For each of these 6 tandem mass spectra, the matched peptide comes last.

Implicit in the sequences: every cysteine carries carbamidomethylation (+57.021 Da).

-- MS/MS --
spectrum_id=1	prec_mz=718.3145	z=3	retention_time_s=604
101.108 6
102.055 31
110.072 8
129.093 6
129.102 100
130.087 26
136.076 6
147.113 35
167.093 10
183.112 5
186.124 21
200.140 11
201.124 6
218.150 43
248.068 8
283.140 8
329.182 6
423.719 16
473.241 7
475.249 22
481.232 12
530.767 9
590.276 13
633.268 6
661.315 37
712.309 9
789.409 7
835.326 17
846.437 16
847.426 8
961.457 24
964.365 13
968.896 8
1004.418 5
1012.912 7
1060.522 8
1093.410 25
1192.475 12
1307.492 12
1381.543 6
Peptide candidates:
- KGTGECSDEEVDGKADGAEAK: very strong
Modifications: only the fixed ones
What each peak is: [(101.108, "a1+"), (102.055, "immonium E"), (129.102, "y1-H2O+"), (130.087, "y1-NH3+"), (147.113, "y1+"), (186.124, "b2+"), (200.140, "y2-H2O+"), (201.124, "y2-NH3+"), (218.150, "y2+"), (248.068, "int(CS)"), (329.182, "y3-H2O+"), (423.719, "y9++"), (473.241, "b5+"), (475.249, "y5+"), (481.232, "y10++"), (530.767, "y11++"), (590.276, "y6+"), (633.268, "b6+"), (661.315, "y7+"), (712.309, "p-H2O+++"), (789.409, "y8+"), (835.326, "b8+"), (846.437, "y9+"), (961.457, "y10+"), (964.365, "b9+"), (1004.418, "y20-NH3++"), (1012.912, "y20++"), (1060.522, "y11+"), (1093.410, "b10+"), (1192.475, "b11+"), (1307.492, "b12+")]

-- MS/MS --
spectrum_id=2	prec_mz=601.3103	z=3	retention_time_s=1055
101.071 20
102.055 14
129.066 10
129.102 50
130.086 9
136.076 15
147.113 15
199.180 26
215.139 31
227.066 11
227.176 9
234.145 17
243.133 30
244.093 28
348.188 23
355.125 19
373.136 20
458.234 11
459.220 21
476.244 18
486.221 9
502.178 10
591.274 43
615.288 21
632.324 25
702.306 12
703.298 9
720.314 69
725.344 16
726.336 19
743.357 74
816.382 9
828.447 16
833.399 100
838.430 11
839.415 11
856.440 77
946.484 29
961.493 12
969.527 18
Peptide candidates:
- KLEEDQIILEDQNSK: very strong
Modifications: none
What each peak is: [(101.071, "immonium Q"), (102.055, "immonium E"), (129.102, "y1-H2O+"), (130.086, "y1-NH3+"), (147.113, "y1+"), (199.180, "int(II-CO)"), (215.139, "int(LE-CO)"), (227.176, "int(II)"), (234.145, "y2+"), (243.133, "int(LE)"), (244.093, "int(DQ)"), (348.188, "y3+"), (355.125, "int(EDQ-H2O)"), (373.136, "int(EDQ)"), (458.234, "y4-H2O+"), (459.220, "y4-NH3+"), (476.244, "y4+"), (486.221, "int(EDQI)"), (502.178, "int(EEDQ)"), (591.274, "y5+"), (702.306, "y6-H2O+"), (720.314, "y6+"), (725.344, "b6-H2O+"), (726.336, "b6-NH3+"), (743.357, "b6+"), (828.447, "a7+"), (833.399, "y7+"), (838.430, "b7-H2O+"), (839.415, "b7-NH3+"), (856.440, "b7+"), (946.484, "y8+"), (969.527, "b8+")]

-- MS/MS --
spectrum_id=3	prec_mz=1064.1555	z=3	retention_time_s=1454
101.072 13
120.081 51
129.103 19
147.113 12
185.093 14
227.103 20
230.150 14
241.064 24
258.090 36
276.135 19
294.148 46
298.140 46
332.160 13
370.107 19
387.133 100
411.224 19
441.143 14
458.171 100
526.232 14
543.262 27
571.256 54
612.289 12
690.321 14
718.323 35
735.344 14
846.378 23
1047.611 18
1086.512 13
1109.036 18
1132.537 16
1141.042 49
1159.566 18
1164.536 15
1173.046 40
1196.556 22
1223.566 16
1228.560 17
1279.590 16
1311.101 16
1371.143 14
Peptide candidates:
- CPEALFQPSFLGM[+15.9949]ESSGIHETTFNSIM[+15.9949]K: strong
Modifications: oxidation on M13 and oxidation on M27
What each peak is: [(101.072, "immonium Q"), (120.081, "immonium F"), (129.103, "y1-H2O+"), (147.113, "y1+"), (185.093, "int(PS)"), (227.103, "int(PE)"), (230.150, "y2-CH4SO+"), (258.090, "b2+"), (276.135, "int(FQ)"), (294.148, "y2+"), (298.140, "int(PEA)"), (332.160, "int(PSF)"), (387.133, "b3+"), (411.224, "int(PEAL)"), (458.171, "b4+"), (543.262, "a5+"), (571.256, "b5+"), (612.289, "y10++"), (718.323, "b6+"), (846.378, "b7+"), (1086.512, "y9+"), (1141.042, "y21-CH4SO++"), (1159.566, "y10-CH4SO+"), (1164.536, "y21-NH3++"), (1173.046, "y21++"), (1223.566, "y10+"), (1228.560, "y22-NH3++")]

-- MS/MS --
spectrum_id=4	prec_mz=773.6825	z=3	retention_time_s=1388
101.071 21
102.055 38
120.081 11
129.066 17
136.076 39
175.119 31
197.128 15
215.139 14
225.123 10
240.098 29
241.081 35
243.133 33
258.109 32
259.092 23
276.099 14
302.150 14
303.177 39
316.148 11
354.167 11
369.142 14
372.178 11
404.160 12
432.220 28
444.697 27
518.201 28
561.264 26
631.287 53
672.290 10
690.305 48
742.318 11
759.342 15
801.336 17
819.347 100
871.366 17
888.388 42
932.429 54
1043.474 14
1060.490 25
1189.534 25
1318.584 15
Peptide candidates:
- M[+15.9949]QQNIQELEEQLEEEEGAR: very strong
Modifications: oxidation on M1
What each peak is: [(101.071, "immonium Q"), (102.055, "immonium E"), (129.066, "int(GA)"), (175.119, "y1+"), (215.139, "int(EL-CO)"), (225.123, "int(EL-H2O)"), (240.098, "int(QE-H2O)"), (241.081, "int(EE-H2O)"), (243.133, "int(EL)"), (258.109, "int(QE)"), (259.092, "int(EE)"), (276.099, "b2+"), (303.177, "y3+"), (354.167, "int(ELE-H2O)"), (372.178, "int(ELE)"), (404.160, "b3+"), (432.220, "y4+"), (518.201, "b4+"), (561.264, "y5+"), (631.287, "b5+"), (672.290, "y6-H2O+"), (690.305, "y6+"), (742.318, "b6-NH3+"), (759.342, "b6+"), (801.336, "y7-H2O+"), (819.347, "y7+"), (871.366, "b7-NH3+"), (888.388, "b7+"), (932.429, "y8+"), (1060.490, "y9+"), (1189.534, "y10+"), (1318.584, "y11+")]

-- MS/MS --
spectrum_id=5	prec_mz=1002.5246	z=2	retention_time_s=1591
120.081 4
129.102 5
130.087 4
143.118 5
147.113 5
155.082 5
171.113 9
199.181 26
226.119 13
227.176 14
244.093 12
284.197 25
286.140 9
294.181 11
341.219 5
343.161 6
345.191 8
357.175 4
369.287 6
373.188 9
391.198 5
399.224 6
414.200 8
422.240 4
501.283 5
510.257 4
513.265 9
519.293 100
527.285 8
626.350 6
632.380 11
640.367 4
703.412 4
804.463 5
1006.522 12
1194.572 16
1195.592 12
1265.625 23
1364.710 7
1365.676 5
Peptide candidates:
- IIGLDQVAGMSDTALPGAFK: very strong
Modifications: none
What each peak is: [(120.081, "immonium F"), (129.102, "y1-H2O+"), (130.087, "y1-NH3+"), (143.118, "int(IG-CO)"), (147.113, "y1+"), (155.082, "int(PG)"), (171.113, "int(IG)"), (199.181, "a2+"), (226.119, "int(PGA)"), (227.176, "b2+"), (244.093, "int(DQ)"), (284.197, "b3+"), (286.140, "int(GLD)"), (294.181, "y2+"), (343.161, "int(DQV)"), (357.175, "int(LDQ)"), (373.188, "int(PGAF)"), (399.224, "int(IGLD)"), (414.200, "int(GLDQ)"), (422.240, "y4+"), (519.293, "y5+"), (632.380, "y6+"), (640.367, "b6+"), (703.412, "y7+"), (804.463, "y8+"), (1006.522, "y10+"), (1265.625, "y13+")]

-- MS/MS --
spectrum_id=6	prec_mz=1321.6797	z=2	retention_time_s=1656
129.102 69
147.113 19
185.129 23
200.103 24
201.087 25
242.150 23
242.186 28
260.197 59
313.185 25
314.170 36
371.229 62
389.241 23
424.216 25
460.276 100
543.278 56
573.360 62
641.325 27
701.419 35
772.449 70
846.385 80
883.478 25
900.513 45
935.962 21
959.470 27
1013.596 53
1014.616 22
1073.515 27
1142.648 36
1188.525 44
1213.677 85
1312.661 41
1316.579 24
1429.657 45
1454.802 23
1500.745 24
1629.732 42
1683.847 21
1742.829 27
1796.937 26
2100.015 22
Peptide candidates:
- KLEGDSTDLNDQIAELQAQIAELK: very strong
Modifications: none
What each peak is: [(129.102, "y1-H2O+"), (147.113, "y1+"), (185.129, "int(IA)"), (200.103, "int(QA)"), (201.087, "int(AE)"), (242.150, "int(QI)"), (242.186, "b2+"), (260.197, "y2+"), (313.185, "int(QIA)"), (314.170, "int(IAE)"), (371.229, "b3+"), (389.241, "y3+"), (460.276, "y4+"), (543.278, "b5+"), (573.360, "y5+"), (701.419, "y6+"), (772.449, "y7+"), (846.385, "b8+"), (883.478, "y8-NH3+"), (900.513, "y8+"), (935.962, "b17++"), (959.470, "b9+"), (1013.596, "y9+"), (1073.515, "b10+"), (1142.648, "y10+"), (1188.525, "b11+"), (1213.677, "y11+"), (1312.661, "p-H2O++"), (1316.579, "b12+"), (1429.657, "b13+"), (1454.802, "y13+"), (1500.745, "b14+"), (1629.732, "b15+"), (1742.829, "b16+")]

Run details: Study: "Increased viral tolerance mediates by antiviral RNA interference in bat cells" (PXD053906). The material is from Pteropus alecto. The peptides come from proteins digested with trypsin. The peptide ions were fragmented by HCD; the mass spectrometer was Q Exactive HF.